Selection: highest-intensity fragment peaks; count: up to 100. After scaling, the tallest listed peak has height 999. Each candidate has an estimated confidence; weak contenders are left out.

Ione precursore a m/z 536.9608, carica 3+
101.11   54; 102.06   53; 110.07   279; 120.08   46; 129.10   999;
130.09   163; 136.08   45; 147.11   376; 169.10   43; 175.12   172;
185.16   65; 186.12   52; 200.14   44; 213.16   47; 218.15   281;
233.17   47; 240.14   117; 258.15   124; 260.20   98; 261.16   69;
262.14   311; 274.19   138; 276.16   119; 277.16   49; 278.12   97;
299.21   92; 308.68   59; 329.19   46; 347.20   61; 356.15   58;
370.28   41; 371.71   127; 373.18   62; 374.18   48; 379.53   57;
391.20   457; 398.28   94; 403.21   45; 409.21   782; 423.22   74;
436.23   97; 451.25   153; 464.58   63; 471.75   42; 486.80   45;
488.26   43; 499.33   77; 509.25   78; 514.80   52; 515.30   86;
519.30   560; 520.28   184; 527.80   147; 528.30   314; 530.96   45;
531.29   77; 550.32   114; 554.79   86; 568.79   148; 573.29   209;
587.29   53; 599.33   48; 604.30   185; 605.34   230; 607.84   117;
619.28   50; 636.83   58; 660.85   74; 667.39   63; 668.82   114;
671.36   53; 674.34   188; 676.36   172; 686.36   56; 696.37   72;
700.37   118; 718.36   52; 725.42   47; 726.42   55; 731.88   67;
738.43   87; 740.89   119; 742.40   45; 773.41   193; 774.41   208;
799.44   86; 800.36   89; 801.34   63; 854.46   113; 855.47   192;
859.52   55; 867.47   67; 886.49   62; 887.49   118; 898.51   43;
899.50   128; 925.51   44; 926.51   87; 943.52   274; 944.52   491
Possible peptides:
#1 RITAYHEAGHALAAK (prob. 99%)
Modifications: none; Chemical formula: C71H113N23O20; Bonds covered: 10 of 14; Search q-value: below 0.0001; Protein: ATP-dependent zinc metalloprotease FtsH (ftsH, Q72CK5); Precursor neutral mass: 1607.861 Da; Residues whose order the peaks leave open: R1-T3, A4-Y5, G9-H10
Peak labels:
- y1-H2O, 129.10
- y1, 147.11
- y2, 218.15
- Imm-H, 110.07
- b5, 605.34
- b11²⁺, 604.30
- y1-NH3, 130.09
- b10²⁺, 568.79
- b6²⁺, 371.71
- b7²⁺, 436.23
- y8, 738.43
- precursor-NH3³⁺, 531.29
- b12²⁺, 660.85
- b13²⁺, 696.37
- y9, 867.47
- b14²⁺, 731.88
- y7, 667.39
- Imm-K, 101.11
- Imm-E, 102.06
- b3²⁺, 186.12
- b6, 742.40
- precursor-H2O³⁺, 530.96
- Imm-Y, 136.08
- y2-H2O, 200.14
- b8²⁺, 471.75
Apparently also in the isolation window: KGIVTPEEAK, charge 2, m/z 536.31; its peaks: b3 299.21, y3 347.20, b4 398.28, b5 499.33, y5 573.29, y6 674.34, b7 725.42, y7 773.41, b8 854.46, y8 886.49, b9 925.51, y9 943.52

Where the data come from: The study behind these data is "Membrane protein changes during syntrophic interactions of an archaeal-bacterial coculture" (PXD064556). Organisms in this study: Nitratidesulfovibrio vulgaris str. Hildenborough and Methanococcus maripaludis S2. The sample: material: whole cells; medium: CCMA medium, anaerobic, 37 °C; time: stationary phase. The digestion used trypsin. The instrument was Orbitrap Exploris 480, and the fragmentation method was HCD.